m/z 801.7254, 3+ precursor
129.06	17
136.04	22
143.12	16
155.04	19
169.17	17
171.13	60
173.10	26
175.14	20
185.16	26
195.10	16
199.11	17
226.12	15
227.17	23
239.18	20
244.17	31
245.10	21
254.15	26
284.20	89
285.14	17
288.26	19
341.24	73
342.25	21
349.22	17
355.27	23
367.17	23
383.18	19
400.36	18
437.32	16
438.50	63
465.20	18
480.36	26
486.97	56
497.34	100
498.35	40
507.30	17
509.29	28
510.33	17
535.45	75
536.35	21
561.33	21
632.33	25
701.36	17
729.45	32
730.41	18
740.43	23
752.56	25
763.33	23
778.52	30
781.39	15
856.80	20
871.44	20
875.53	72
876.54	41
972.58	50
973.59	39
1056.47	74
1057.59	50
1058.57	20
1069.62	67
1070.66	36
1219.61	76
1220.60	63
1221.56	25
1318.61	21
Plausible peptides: none found

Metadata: The analysed material came from Mus musculus. Source instrument: Orbitrap Fusion Lumos. Expect fragment mass errors of up to 0.5 m/z.